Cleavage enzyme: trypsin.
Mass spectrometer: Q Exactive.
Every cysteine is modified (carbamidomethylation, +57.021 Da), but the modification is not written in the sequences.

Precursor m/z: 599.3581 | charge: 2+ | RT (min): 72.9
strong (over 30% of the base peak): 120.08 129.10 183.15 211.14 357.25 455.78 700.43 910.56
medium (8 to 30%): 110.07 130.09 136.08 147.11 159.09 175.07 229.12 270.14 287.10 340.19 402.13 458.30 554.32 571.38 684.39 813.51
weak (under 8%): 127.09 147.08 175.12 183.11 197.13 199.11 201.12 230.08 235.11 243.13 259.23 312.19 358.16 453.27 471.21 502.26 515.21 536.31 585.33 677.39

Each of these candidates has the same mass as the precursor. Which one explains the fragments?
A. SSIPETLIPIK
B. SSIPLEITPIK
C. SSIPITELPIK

B, SSIPLEITPIK. Matched b and y ions stand at 6 for A, 9 for B and 7 for C.

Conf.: 99%
Peak assignments:
- y1, 147.11
- y3, 357.25
- y4, 458.30
- y5, 571.38
- y6, 700.43
- y7, 813.51
- y8, 910.56
- y8(2+), 455.78
- b2, 175.07
- y1-H2O, 129.10
- y1-NH3, 130.09
- b3-H2O, 270.14
- a2, 147.08
- internal-SI-H2O, 183.11
- internal-IP-CO, 183.15
- internal-TP, 199.11
- internal-SI, 201.12
- internal-IP, 211.14
- internal-LE, 243.13
- internal-ITP, 312.19
- internal-PLE, 340.19
- internal-IPLE, 453.27
- internal-PLEIT, 554.32